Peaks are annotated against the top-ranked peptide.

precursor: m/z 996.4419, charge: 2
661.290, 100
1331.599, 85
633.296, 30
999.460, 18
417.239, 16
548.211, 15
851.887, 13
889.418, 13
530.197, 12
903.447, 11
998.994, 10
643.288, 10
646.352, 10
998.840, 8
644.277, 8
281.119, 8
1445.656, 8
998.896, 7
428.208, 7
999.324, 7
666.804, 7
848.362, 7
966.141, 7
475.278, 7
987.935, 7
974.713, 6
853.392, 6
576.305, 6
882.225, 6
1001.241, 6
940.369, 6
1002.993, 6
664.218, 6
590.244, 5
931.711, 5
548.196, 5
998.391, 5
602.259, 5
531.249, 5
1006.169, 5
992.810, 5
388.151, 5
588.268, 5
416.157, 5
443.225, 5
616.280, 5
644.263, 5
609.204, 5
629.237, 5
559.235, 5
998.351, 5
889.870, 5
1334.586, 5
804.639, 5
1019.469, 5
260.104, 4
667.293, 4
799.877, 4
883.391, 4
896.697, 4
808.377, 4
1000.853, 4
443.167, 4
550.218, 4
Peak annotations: y3 (417.239) | y6 (646.352) | y8 (903.447) | y12 (1331.599) | y16(2+) (808.377) | y17(2+) (851.887) | b7 (548.211) | b8 (661.290) | y16-17(2+) (799.877) | b5-18 (416.157) | b7-18 (530.197) | b8-18 (643.288) | a8 (633.296) | precursor-17(2+) (987.935)
Interpretation: SMASGGGIPTDDEQATGLER (prob. 0.90)
Monoisotopic mass: 1990.8902 Da
Precursor mass error: -10.5 ppm
Explained intensity: 52%
Measured neutral mass: 1990.869 Da
Stretches of unproven order: S1-A3, P9-D12, E13-Q14, A15-G17, L18-R20

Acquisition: Conditions of this sample: organism: Macaca fascicularis; material: sperm. The protease used was trypsin. Mass spectrometer used: timsTOF Pro.